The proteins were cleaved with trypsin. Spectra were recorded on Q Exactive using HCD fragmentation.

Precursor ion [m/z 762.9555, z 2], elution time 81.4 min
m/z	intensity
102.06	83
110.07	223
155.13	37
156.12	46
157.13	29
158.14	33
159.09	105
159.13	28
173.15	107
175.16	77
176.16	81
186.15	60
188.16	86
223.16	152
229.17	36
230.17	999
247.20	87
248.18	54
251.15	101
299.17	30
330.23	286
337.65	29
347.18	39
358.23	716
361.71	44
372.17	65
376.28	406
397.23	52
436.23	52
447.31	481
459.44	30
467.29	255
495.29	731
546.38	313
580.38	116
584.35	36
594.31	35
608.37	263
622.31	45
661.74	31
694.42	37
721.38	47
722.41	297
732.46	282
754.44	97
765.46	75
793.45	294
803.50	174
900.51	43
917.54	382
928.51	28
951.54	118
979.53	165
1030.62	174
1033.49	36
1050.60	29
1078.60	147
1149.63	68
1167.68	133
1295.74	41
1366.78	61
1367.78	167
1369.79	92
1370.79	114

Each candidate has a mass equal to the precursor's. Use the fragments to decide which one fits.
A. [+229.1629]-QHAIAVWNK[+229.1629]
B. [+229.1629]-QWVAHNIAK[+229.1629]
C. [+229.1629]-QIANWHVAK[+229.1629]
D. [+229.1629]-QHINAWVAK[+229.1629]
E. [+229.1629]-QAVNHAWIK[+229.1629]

D ([+229.1629]-QHINAWVAK[+229.1629]). Matched b and y ions: 7 for A, 7 for B, 9 for C, 19 for D and 5 for E.

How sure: 99%
Matched peaks:
* 230.17 = intact tag
* 495.29 = b2
* 358.23 = b1
* 447.31 = y2
* 376.28 = y1
* 917.54 = y6
* 546.38 = y3
* 722.41 = b4
* 793.45 = b5
* 330.23 = a1
* 732.46 = y4
* 608.37 = b3
* 467.29 = a2
* 110.07 = Imm-H
* 803.50 = y5
* 1030.62 = y7
* 979.53 = b6
* 223.16 = int HI-CO
* 1078.60 = b7
* 1167.68 = y8
* 951.54 = a6
* 580.38 = a3
* 159.09 = Imm-W
* 251.15 = int HI
* 754.44 = parent-NH3++
* 765.46 = a5
* 1149.63 = b8
* 372.17 = int NAW
* 397.23 = b5++
* 436.23 = int HINA
* 361.71 = b4++
* 900.51 = y6-NH3
* 694.42 = a4
* 584.35 = y8++
* 299.17 = int INA
* 1050.60 = a7